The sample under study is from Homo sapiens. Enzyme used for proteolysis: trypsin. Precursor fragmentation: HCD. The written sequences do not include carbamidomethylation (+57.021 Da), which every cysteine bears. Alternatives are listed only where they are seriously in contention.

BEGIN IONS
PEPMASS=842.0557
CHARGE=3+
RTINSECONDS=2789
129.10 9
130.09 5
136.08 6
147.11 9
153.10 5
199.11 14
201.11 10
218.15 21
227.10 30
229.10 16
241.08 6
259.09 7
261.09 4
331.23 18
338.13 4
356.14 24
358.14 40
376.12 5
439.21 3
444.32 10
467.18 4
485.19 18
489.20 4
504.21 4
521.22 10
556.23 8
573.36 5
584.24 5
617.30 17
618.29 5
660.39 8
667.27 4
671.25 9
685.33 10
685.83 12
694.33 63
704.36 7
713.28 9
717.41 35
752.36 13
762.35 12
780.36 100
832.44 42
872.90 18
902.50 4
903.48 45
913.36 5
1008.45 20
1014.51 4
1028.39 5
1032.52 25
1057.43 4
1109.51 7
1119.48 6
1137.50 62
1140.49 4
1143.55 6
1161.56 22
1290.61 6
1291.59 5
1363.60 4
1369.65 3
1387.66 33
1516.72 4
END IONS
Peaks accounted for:
mz,ion
147.11,y1
218.15,y2
331.23,y3
444.32,y4
573.36,y5
660.39,y6
717.41,y7
832.44,y8
903.48,y9
1032.52,y10
1161.56,y11
1290.61,y12
1387.66,y13
694.33,y13²⁺
872.90,y16²⁺
504.21,b4
617.30,b5
780.36,b6
439.21,b7²⁺
1008.45,b8
1137.50,b9
129.10,y1-H2O
130.09,y1-NH3
1014.51,y10-H2O
1143.55,y11-H2O
1369.65,y13-H2O
685.33,y13-H2O²⁺
358.14,b3-NH3
762.35,b6-H2O
1119.48,b9-H2O
752.36,a6
1109.51,a9
199.11,internal EP-CO
201.11,internal PM-CO
227.10,internal EP
229.10,internal PM
241.08,internal EE-H2O
259.09,internal EE
261.09,internal ME
338.13,internal EPE-H2O
356.14,internal EPE
376.12,internal MDE
485.19,internal EPEE
489.20,internal MDEL
521.22,internal DELY
584.24,internal PMEPE
671.25,internal PEEEAN[Deamidated]
713.28,internal PMEPEE
136.08,imm. Y
685.83,y13-H2O²⁺+i
Sequences that fit:
1. KMDELYPMEPEEEAN[Deamidated]GSEILAK, probability 0.99
Modifications: deamidation on N15
Calculated mass: 2523.1397 Da
Mass error: +2.2 ppm
Cleavages seen: 18 of 21
Species: Homo sapiens
Precursor neutral mass: 2523.145 Da
Stretches of unproven order: K1-E4